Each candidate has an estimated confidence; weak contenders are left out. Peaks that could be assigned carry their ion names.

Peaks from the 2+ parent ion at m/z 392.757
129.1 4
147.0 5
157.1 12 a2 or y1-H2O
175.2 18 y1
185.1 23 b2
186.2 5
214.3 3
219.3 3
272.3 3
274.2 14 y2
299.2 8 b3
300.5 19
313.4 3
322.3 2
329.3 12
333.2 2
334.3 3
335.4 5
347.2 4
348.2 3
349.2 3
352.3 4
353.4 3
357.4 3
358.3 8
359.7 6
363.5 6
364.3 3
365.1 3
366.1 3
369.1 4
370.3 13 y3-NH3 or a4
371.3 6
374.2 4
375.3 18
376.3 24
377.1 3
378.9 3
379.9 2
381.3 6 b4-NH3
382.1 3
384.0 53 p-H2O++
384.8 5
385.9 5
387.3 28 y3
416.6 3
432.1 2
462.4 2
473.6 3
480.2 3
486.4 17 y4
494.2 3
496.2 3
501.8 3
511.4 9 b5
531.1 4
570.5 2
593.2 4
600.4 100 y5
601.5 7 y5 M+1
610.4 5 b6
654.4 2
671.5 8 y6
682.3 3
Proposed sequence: LANVLVR (confident)
Mods: none | Molecular formula: C35H65N11O9 | Calculated monoisotopic mass: 783.4967 Da | Intensity explained: 59% | Bonds covered: 6 of 6 | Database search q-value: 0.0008 | Order taken from the database: none

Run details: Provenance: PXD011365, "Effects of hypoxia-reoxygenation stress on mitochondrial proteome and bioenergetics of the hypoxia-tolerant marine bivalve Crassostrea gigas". Taxon: Magallana gigas. Sample details: material: gill mitochondria. Digestion of the proteins employed trypsin. The data were collected using CID fragmentation. Fragment m/z values are accurate only to about 0.5.